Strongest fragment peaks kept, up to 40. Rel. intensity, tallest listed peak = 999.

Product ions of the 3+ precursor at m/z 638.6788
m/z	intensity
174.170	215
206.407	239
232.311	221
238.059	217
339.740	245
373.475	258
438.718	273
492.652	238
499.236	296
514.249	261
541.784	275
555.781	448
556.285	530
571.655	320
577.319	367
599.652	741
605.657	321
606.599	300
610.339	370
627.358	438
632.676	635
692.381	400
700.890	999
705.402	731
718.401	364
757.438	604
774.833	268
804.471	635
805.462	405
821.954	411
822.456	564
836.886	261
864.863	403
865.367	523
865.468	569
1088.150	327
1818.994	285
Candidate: SPSELFAQHIVTIVHHV
Match confidence: 0.99
Modifications: none
Precursor error: -0.7 ppm
Matched intensity: 53%
Cleavages seen: 8 of 16
Protein match: Thyroid hormone receptor-associated protein 3 (Thrap3, Q569Z6)
Protein positions: 619-635
Ions assigned:
700.890,y12^2
705.402,y6
804.471,y7
632.676,p-H2O^3
757.438,y13^2
865.468,y15^2
822.456,y14^2 iso1
556.285,b10^2 iso1
555.781,b10^2
627.358,y11^2
821.954,y14^2
692.381,y12-NH3^2
577.319,y15^3
499.236,b9^2
514.249,b5

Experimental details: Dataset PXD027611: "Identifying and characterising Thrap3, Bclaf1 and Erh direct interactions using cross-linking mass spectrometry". The sample was obtained from Mus musculus. Experimental condition: strain: mouse embryonic stem cells; material: nuclear extract; treatment: DSSO cross-linking; extract: anti-ARID1A immunoprecipitation, high-pH reversed-phase fractionated. Digestion of the proteins employed trypsin. Acquisition: CID on Orbitrap Fusion Lumos.